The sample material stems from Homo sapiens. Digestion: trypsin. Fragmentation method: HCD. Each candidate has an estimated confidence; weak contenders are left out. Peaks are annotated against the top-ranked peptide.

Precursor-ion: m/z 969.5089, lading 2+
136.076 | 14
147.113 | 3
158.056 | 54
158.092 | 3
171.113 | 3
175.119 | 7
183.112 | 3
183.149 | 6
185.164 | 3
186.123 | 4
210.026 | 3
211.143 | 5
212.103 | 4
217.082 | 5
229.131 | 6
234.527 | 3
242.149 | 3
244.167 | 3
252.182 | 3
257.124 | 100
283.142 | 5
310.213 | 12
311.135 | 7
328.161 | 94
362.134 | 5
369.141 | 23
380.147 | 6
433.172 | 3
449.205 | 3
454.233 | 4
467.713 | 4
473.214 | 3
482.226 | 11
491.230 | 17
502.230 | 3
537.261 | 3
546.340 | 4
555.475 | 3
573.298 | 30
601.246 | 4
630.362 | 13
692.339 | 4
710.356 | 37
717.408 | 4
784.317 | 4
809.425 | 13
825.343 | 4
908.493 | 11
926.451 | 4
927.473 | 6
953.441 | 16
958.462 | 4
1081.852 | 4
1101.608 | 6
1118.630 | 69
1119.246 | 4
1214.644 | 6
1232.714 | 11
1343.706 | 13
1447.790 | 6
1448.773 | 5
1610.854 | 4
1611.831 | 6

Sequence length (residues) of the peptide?
The peptide has 18 residues.

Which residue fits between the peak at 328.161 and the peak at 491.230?
A difference of 163.069 is observed; it matches tyrosine (Y), residue mass 163.063.

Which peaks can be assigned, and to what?
136.076 (immonium Y), 147.113 (y1), 158.056 (b1), 171.113 (internal VA), 183.149 (internal LP-CO), 211.143 (internal LP), 217.082 (internal DT), 229.131 (a2), 257.124 (b2), 310.213 (internal PIV), 311.135 (b3-NH3), 328.161 (b3), 362.134 (internal YDT-H2O), 380.147 (internal YDT), 449.205 (internal VAYD), 473.214 (b4-H2O), 491.230 (b4), 546.340 (internal PIVVH), 573.298 (y6), 710.356 (y7), 809.425 (y8), 908.493 (y9), 1101.608 (y11-NH3), 1118.630 (y11), 1447.790 (y14), 1610.854 (y15)

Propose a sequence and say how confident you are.
(+43.01)-NVAYDTLPIVVHGNGPTK (99%)

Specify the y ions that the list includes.
y1, y6, y7, y8, y9, y11, y14 and y15.